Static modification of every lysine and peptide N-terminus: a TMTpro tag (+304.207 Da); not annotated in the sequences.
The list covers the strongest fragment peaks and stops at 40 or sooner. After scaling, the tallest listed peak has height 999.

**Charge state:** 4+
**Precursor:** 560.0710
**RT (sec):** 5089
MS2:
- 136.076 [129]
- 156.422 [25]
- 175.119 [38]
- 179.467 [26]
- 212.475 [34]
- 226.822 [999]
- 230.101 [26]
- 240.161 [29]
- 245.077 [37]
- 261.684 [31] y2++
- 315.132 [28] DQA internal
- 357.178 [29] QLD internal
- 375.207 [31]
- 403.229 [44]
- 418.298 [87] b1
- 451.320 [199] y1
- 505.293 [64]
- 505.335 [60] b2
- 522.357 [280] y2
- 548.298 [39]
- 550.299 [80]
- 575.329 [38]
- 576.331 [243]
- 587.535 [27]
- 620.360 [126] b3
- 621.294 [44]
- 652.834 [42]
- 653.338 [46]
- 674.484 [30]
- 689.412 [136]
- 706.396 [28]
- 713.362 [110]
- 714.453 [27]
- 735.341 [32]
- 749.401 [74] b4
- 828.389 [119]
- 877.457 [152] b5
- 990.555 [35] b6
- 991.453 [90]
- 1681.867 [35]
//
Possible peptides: {"ISDEQLDQAIANIAK": 0.99}
Mods: only the fixed ones
Theoretical neutral mass: 2236.2560 Da
Cleavages seen: 8 of 14
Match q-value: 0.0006
Neutral mass: 2236.255 Da
Order not fixed by the main ion series: D7-I13

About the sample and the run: Proteins were digested with trypsin. The mass spectrometer used for acquisition was Orbitrap Fusion Lumos.